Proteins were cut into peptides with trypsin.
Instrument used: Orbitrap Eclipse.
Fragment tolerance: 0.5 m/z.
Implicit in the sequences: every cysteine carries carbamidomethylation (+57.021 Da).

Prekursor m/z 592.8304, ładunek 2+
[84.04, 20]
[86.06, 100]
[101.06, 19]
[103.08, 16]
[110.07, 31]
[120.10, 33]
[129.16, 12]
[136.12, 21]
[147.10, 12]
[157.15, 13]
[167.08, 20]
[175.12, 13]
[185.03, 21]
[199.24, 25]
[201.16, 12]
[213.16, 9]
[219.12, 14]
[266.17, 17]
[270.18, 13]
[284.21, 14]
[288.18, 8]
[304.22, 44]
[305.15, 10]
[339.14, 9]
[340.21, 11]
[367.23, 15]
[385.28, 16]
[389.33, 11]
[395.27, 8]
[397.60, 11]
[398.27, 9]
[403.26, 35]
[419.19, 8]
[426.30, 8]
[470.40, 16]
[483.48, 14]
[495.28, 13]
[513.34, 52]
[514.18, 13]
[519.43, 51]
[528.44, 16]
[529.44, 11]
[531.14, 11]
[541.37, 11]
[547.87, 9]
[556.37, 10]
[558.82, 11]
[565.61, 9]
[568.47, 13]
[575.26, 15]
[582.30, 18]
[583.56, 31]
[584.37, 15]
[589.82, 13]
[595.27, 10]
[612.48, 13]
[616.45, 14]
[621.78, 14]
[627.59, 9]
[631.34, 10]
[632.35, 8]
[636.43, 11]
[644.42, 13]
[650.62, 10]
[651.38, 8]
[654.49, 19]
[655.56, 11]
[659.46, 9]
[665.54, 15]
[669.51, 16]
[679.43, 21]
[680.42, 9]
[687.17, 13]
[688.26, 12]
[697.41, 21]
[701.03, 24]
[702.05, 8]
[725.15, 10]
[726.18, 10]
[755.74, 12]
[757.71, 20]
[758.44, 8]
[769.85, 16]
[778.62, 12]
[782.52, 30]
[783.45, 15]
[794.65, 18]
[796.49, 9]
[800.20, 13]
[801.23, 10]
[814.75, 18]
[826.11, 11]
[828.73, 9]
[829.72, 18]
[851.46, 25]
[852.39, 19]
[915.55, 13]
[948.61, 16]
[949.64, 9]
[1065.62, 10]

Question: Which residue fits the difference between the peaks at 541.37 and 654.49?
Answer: Gap of 113.12 observed, consistent with residue mass 113.08 for leucine or isoleucine (L/I).

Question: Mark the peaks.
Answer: y(1) +T 120.10; y(2) +V 219.12; y(4) +PS 403.26; y(5) +Q 531.14; y(6) +I 644.42; y(9) +PSS 915.55; b(2) +VG 157.15; b(3) +I 270.18; b(4) +P 367.23; b(6) +SS 541.37; b(7) +I 654.49; b(8) +Q 782.52; b(11) +PSV 1065.62; b(7)-H2O 636.43; b(10)-H2O 948.61; a(2) 129.16; a(5) 426.30; y(5)-H2O or a(6) 513.34; p-H2O 2+ 583.56; immonium L/I 86.06; b(8) iso1 783.45; b(10)-H2O iso1 949.64

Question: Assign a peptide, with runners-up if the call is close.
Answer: VGIPSSIQPSVT, probability 99%